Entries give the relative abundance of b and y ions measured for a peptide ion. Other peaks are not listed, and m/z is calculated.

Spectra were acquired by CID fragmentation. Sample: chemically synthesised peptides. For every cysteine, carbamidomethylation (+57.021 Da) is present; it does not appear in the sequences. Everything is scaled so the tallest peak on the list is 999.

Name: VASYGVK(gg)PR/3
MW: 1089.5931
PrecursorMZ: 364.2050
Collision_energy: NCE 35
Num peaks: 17
136.589 40 y(2)²⁺
171.113 140 b(2)
175.119 20 y(1)
258.145 260 b(3)
272.172 659 y(2)
307.193 50 y(4)²⁺
335.703 110 y(5)²⁺
410.222 40 b(7)²⁺
417.235 120 y(6)²⁺
460.751 999 y(7)²⁺
478.230 100 b(5)
496.270 679 y(8)²⁺
514.310 250 y(3)
577.298 50 b(6)
613.378 20 y(4)
670.399 120 y(5)
819.436 10 b(7)

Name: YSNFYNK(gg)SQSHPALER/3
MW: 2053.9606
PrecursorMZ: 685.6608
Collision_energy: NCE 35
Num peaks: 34
251.103 50 b(2)
293.171 20 y(5)²⁺
304.162 30 y(2)
361.701 30 y(6)²⁺
365.146 80 b(3)
405.217 50 y(7)²⁺
417.246 40 y(3)
469.246 20 y(8)²⁺
488.283 40 y(4)
512.214 80 b(4)
512.762 340 y(9)²⁺
559.749 90 b(8)²⁺
585.336 829 y(5)
623.778 30 b(9)²⁺
633.831 300 y(10)²⁺
667.294 150 b(10)²⁺
675.277 40 b(5)
690.853 110 y(11)²⁺
722.394 100 y(6)
735.823 70 b(11)²⁺
772.384 999 y(12)²⁺
784.350 10 b(12)²⁺
789.320 30 b(6)
809.426 120 y(7)
819.868 10 b(13)²⁺
845.918 450 y(13)²⁺
876.410 20 b(14)²⁺
902.940 619 y(14)²⁺
937.485 90 y(8)
940.932 80 b(15)²⁺
946.456 260 y(15)²⁺
1024.517 90 y(9)
1031.458 40 b(7)
1118.490 30 b(8)

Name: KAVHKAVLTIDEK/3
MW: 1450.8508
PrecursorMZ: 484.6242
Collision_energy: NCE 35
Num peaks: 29
147.113 10 y(1)
200.139 10 b(2)
276.155 240 y(2)
282.684 50 b(5)²⁺
299.208 20 b(3)
318.203 50 b(6)²⁺
359.703 60 y(6)²⁺
367.737 120 b(7)²⁺
391.182 30 y(3)
409.237 20 y(7)²⁺
424.279 130 b(8)²⁺
436.267 100 b(4)
444.755 50 y(8)²⁺
474.803 40 b(9)²⁺
504.266 40 y(4)
508.803 50 y(9)²⁺
531.345 40 b(10)²⁺
564.362 60 b(5)
577.332 70 y(10)²⁺
588.859 999 b(11)²⁺
605.314 130 y(5)
626.867 70 y(11)²⁺
635.399 40 b(6)
653.380 90 b(12)²⁺
662.385 360 y(12)²⁺
718.398 110 y(6)
734.467 20 b(7)
817.467 60 y(7)
888.504 60 y(8)

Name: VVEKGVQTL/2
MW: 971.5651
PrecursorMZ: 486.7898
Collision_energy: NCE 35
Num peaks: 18
199.144 390 b(2)
233.150 490 y(2)
328.187 70 b(3)
361.208 200 y(3)
370.719 40 b(7)²⁺
387.721 20 y(7)²⁺
421.243 529 b(8)²⁺
437.256 50 y(8)²⁺
456.282 120 b(4)
460.277 30 y(4)
513.303 20 b(5)
517.298 60 y(5)
612.372 320 b(6)
645.393 110 y(6)
740.430 749 b(7)
774.436 999 y(7)
841.478 280 b(8)
873.504 50 y(8)